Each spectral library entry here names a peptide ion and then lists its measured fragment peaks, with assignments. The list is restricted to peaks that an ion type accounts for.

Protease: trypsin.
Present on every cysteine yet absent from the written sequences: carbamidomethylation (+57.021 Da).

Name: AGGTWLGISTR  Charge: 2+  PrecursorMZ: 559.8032
1) 259.144; 108 = y(2)-NH3
2) 269.125; 72 = b(4)-H2O
3) 363.199; 213 = y(3)
4) 455.199; 215 = b(5)-H2O
5) 473.211; 108 = b(5)
6) 524.285; 149 = y(10)(2+)
7) 533.308; 999 = y(5)
8) 586.297; 108 = b(6)
9) 646.396; 370 = y(6)
10) 738.393; 179 = b(8)-H2O
11) 832.453; 323 = y(7)
12) 933.498; 72 = y(8)
Estimated probability: 0.90

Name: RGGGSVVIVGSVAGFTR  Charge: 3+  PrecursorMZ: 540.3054
1) 363.719; 114 = b(8)(2+)
2) 413.252; 98 = b(9)(2+)
3) 415.212; 91 = b(5)
4) 480.263; 390 = y(4)
5) 488.273; 227 = y(16)(3+)
6) 514.277; 410 = b(6)
7) 551.297; 412 = y(5)
8) 613.343; 779 = b(7)
9) 650.378; 97 = y(6)
10) 726.431; 828 = b(8)
11) 737.394; 179 = y(7)
12) 794.417; 999 = y(8)
13) 825.483; 98 = b(9)
14) 893.498; 390 = y(9)
15) 951.544; 146 = b(11)-H2O
16) 969.540; 99 = b(11)
17) 1006.571; 73 = y(10)
Estimated probability: 0.99